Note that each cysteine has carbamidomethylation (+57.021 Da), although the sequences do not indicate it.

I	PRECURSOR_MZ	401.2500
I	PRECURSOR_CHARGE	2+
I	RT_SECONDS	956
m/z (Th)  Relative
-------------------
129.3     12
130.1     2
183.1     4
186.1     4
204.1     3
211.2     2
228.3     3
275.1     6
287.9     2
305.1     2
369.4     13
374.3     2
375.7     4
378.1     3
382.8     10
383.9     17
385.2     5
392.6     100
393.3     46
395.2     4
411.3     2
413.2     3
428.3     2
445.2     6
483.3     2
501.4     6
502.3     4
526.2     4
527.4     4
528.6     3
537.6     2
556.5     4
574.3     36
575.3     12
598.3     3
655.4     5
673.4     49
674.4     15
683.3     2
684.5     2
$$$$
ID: KVEAVAGK 99%
PTMs: none; Intensity explained: 60%; Bonds covered: 5 of 7; Neutral mass: 800.485 Da; Stretches of unproven order: A4-V5, G7-K8
Fragment annotation: 186.1 = y2-18, 204.1 = y2, 228.3 = b2, 275.1 = y3, 392.6 = prec-18(2+), 411.3 = b4-17, 445.2 = y5, 527.4 = b5, 574.3 = y6, 575.3 = y6 isotope, 598.3 = b6, 673.4 = y7, 674.4 = y7 isotope

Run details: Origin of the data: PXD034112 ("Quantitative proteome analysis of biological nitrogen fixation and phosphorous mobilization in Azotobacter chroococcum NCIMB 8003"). Recorded for this sample: organism: Azotobacter chroococcum; strain: NCIMB 8003; material: cells. The protease used was trypsin. MS instrument: Orbitrap Fusion | fragmentation: CID. The fragment scans are low resolution (about ±0.5 m/z).